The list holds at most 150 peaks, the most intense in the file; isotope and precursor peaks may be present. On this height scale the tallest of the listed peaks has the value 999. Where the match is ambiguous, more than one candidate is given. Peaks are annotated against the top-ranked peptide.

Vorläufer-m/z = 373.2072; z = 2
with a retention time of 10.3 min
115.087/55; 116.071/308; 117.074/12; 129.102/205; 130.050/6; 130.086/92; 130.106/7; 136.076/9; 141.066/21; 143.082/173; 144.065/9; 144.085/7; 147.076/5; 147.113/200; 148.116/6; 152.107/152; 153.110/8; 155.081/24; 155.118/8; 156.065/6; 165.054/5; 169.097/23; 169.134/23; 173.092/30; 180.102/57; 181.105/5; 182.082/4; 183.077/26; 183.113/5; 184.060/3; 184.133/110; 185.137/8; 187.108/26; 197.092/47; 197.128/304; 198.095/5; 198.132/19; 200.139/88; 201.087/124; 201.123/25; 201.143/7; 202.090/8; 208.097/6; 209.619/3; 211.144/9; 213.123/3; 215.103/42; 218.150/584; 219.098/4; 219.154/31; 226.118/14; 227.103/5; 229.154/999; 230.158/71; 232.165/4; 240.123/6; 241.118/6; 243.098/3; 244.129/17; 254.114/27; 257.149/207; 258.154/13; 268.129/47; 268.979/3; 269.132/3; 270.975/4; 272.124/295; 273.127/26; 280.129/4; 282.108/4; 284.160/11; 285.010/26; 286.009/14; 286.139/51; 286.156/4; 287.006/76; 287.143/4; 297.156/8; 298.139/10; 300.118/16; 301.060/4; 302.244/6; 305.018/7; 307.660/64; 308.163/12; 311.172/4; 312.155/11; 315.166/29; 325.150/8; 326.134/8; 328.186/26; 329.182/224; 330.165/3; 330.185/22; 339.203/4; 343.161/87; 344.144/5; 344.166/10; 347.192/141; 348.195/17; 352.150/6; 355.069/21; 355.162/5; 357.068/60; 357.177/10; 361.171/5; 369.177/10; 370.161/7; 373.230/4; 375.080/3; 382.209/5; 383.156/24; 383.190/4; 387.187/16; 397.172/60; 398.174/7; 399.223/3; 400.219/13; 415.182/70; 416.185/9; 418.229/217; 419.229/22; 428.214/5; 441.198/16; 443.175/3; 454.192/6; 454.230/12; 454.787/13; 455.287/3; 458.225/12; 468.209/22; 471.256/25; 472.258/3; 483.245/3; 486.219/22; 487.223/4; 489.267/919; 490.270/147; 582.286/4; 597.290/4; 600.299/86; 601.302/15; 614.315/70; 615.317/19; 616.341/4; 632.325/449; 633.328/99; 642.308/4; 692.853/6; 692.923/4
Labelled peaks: {"115.087": "int(AA-CO)", "129.102": "y1-H2O", "130.086": "y1-NH3", "130.106": "y1-H2O 13C", "143.082": "int(AA)", "144.085": "int(AA) 13C", "147.113": "y1", "148.116": "y1 13C", "173.092": "int(AE-CO)", "183.077": "int(AE-H2O)", "187.108": "int(E(me)A-CO)", "197.092": "int(E(me)A-H2O)", "198.095": "int(E(me)A-H2O) 13C", "200.139": "y2-H2O", "201.087": "int(AE)", "201.123": "y2-NH3", "201.143": "y2-H2O 13C", "202.090": "int(AE) 13C", "209.619": "y4^2", "215.103": "int(E(me)A)", "218.150": "y2", "219.154": "y2 13C", "229.154": "a2", "230.158": "a2 13C", "254.114": "int(AAE-H2O)", "257.149": "b2", "258.154": "b2 13C", "268.129": "int(E(me)AA-H2O)", "269.132": "int(E(me)AA-H2O) 13C", "272.124": "int(AAE)", "273.127": "int(AAE) 13C", "286.139": "int(E(me)AA)", "287.143": "int(E(me)AA) 13C", "307.660": "y6-H2O^2", "308.163": "y6-H2O^2 13C", "328.186": "b3", "329.182": "y3-H2O", "330.165": "y3-NH3", "330.185": "y3-H2O 13C", "343.161": "int(AAEA)", "344.166": "int(AAEA) 13C", "347.192": "y3", "348.195": "y3 13C", "399.223": "b4", "400.219": "y4-H2O", "415.182": "int(E(me)AAE)", "416.185": "int(E(me)AAE) 13C", "418.229": "y4", "419.229": "y4 13C", "471.256": "y5-H2O", "472.258": "y5-H2O 13C", "489.267": "y5", "490.270": "y5 13C", "614.315": "y6-H2O", "615.317": "y6-H2O 13C", "632.325": "y6", "633.328": "y6 13C"}
First choice: LE(me)AAEAK (prob. 90%)
Mods: methylation on E2; Calculated mass: 744.4018 Da; Precursor error: -2.6 ppm; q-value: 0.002; Observed mass: 744.400 Da

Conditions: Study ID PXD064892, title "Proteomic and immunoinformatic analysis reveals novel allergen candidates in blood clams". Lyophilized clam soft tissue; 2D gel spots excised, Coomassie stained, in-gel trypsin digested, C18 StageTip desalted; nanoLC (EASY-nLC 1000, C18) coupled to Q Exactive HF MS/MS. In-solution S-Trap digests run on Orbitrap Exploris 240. Protein digestion was performed with trypsin. The spectra were recorded on Orbitrap Exploris 240.